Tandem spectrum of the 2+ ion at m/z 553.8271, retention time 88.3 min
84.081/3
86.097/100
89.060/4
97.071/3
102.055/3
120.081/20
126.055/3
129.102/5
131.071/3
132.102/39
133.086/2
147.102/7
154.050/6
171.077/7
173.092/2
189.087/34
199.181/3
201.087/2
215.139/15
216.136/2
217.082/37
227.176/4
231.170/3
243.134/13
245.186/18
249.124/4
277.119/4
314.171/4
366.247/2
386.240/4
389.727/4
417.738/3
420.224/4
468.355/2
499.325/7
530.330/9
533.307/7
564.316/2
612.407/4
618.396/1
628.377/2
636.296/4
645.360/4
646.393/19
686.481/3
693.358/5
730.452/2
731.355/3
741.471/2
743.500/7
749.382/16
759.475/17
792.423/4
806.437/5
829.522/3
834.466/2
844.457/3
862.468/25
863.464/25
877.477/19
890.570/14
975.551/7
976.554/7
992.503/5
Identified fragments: imm K-NH3 at 84.081, imm L/I at 86.097, imm E at 102.055, imm F at 120.081, y1 at 132.102, a2 at 189.087, int. SK at 216.136, b2 at 217.082, y2-H2O at 227.176, y2 at 245.186, int. EF-CO at 249.124, int. EF at 277.119, int. GSKI at 386.240, int. FGSK at 420.224, int. KIIL at 468.355, b6 at 636.296, y6 at 686.481, y7 at 743.500, b7 at 749.382, a8 at 834.466, b8-H2O at 844.457, b8 at 862.468, b8 isotope at 863.464, y8 at 890.570, b9 at 975.551, b9 isotope at 976.554
Interpretation: SEFGSKIILL (99%)
Mods: none; Molecular formula: C52H87N11O15; Calculated mass: 1105.6383 Da; Precursor error: +1.2 ppm; Explained intensity: 65%; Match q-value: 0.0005; Protein match: Cytoskeleton-associated protein 5 (CKAP5, Q14008); Residues: 153-162; Protein's organism: Homo sapiens; Order taken from the database: S1-E2, S5-K6

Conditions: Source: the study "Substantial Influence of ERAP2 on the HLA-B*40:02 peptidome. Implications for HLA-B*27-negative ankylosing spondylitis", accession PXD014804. Sample from Homo sapiens. HLA class I peptides immunopurified from 1x10^9 cells with W6/32 antibody, eluted with 1% TFA, 5 kDa filtered; Reprosil C18-Aqua capillary column, 180 min 7-40% acetonitrile gradient, Q Exactive Plus data-dependent MS/MS. Experimental condition: strain: HMy2.C1R transfected with HLA-B*40:02; material: B lymphoblastoid cells; extract: HLA class I-bound peptides (W6/32 immunoaffinity, acid elution). Proteolytic digestion was not part of the sample preparation. Precursor fragmentation: HCD.